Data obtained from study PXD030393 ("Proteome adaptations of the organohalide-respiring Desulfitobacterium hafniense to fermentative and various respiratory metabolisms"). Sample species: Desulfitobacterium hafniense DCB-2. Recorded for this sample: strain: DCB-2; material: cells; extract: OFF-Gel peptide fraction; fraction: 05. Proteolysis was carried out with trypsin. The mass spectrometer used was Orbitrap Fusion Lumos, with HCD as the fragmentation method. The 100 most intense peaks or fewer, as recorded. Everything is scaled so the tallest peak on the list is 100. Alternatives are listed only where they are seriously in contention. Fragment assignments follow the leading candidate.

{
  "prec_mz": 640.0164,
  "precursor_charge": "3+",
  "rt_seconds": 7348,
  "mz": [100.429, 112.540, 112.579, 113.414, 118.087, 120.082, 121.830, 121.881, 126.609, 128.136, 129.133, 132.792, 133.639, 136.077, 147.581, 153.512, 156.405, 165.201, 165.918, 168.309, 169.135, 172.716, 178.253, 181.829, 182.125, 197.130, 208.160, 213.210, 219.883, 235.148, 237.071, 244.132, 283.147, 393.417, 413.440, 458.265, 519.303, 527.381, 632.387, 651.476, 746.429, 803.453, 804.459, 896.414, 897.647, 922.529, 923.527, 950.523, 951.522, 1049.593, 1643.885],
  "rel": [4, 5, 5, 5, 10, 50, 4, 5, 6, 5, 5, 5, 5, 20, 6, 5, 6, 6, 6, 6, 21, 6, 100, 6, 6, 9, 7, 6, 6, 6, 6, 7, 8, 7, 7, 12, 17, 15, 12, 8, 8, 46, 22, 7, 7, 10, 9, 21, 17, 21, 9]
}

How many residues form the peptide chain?
Peptide length = 17 residues.

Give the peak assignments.
| m/z | ion |
|---|---|
| 118.087 | y(1) |
| 458.265 | y(5) |
| 519.303 | b(3) |
| 632.387 | b(4) |
| 746.429 | b(6) |
| 803.453 | b(7) |
| 950.523 | b(8) |
| 1049.593 | b(9) |
| 244.132 | y(3)-H2O |
| 922.529 | a(8) |
| 169.135 | int(PV-CO) |
| 197.130 | int(PV) |
| 120.082 | Imm-F |
| 136.077 | Imm-Y |
| 128.136 | reporter ion |
| 129.133 | reporter ion |
| 804.459 | b(7) isotope |
| 923.527 | a(8) isotope |
| 951.522 | b(8) isotope |

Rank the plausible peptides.
- (tmt)-TSTLGGGFVYFTPVGSV 99%

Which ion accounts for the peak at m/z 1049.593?
The peak at m/z 1049.593 is assigned to b(9), which represents the first 9 residues (TSTLGGGFV), charge 1+.

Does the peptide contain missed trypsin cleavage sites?
No missed cleavages.

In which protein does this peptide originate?
Peptidase C39-like domain-containing protein (Dhaf_4029, B8FT23), residues 197 to 213.

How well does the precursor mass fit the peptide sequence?
+9.7 ppm, based on a calculated m/z of 640.0102.